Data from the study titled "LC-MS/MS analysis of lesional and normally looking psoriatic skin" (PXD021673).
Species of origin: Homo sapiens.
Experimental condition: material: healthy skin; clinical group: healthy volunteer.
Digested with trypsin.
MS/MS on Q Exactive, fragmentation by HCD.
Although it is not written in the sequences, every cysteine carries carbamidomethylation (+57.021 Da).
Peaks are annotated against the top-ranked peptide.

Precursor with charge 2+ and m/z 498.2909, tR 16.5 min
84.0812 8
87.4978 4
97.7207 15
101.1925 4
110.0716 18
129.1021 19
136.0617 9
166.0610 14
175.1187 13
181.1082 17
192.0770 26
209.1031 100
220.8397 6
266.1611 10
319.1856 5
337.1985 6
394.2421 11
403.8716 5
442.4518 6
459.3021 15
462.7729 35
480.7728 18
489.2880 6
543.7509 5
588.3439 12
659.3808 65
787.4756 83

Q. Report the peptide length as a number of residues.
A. The peptide has 9 residues.

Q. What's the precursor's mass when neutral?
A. The calculation (m/z − 1.00728) × 2 returns 994.567 Da.

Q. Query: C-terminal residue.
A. Arginine (R).

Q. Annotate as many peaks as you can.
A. 175.12 y1 +R, 459.30 y4 +GKV, 588.34 y5 +E, 659.38 y6 +A, 787.48 y7 +K, 394.24 y7^2, 462.77 y8^2 +H, 209.10 b2 +AH, 337.20 b3 +K, 319.19 b3-18, 181.11 a2, 489.29 prec-18^2, 266.16 int. HK, 84.08 immonium K-17, 110.07 immonium H

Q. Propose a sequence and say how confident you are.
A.
- AHKAEGKVR (0.99)

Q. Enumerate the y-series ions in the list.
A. y1, y4, y5, y6, y7 and y8.